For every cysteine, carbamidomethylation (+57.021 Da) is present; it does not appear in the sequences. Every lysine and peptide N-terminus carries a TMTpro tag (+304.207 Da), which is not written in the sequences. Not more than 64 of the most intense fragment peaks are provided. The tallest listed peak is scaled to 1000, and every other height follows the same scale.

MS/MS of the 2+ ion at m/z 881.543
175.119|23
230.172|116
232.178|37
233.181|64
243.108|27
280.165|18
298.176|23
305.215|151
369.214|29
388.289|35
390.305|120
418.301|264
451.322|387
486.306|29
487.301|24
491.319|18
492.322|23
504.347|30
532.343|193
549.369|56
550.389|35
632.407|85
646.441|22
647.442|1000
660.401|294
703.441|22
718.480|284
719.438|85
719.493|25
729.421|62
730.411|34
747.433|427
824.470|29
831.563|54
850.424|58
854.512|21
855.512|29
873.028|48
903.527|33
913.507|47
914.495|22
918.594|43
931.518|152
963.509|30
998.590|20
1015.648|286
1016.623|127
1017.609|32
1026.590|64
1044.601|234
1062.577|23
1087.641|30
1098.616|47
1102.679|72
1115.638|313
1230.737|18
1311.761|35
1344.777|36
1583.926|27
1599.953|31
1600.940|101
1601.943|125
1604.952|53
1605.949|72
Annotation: y1 at 451.322, y2 at 550.389, y3 at 647.442, y4 at 718.480, y5 at 831.563, y6 at 918.594, y7 at 1015.648, y8 at 1102.679, y9 at 1230.737, y10 at 1344.777, b1 at 418.301, b2 at 532.343, b3 at 660.401, b4 at 747.433, b6 at 931.518, b7 at 1044.601, b8 at 1115.638, b10 at 1311.761, b4-H2O at 729.421, b4-NH3 at 730.411, b6-H2O at 913.507, b6-NH3 at 914.495, b7-H2O at 1026.590, b8-NH3 at 1098.616, a1 at 390.305, a2 at 504.347, a3 at 632.407, a4 at 719.438, a6 at 903.527, a8 at 1087.641, precursor-NH3²⁺ at 873.028, int(NQ) at 243.108, int(PSL-H2O) at 280.165, int(PSL) at 298.176, int(PSLA) at 369.214, cleaved tag at 305.215
Best hit: LNQSPSLAPVK (prob. 99%)
Calculated mass: 1761.0646 Da
Explained intensity: 80%
Bonds covered: 10 of 10
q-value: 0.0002
Source protein: Activity-dependent neuroprotector homeobox protein (ADNP, Q9H2P0)
Position in protein: 706-716
Protein's organism: Homo sapiens
Precursor neutral mass: 1761.071 Da

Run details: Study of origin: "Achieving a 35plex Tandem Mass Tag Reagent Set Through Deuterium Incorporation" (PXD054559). Derived from Homo sapiens. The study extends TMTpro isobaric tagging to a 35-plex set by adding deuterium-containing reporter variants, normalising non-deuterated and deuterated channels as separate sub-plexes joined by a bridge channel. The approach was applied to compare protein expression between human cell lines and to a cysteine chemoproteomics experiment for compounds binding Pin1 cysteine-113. Conditions of this sample: material: cells. The digestion used trypsin. Dissociation method: HCD.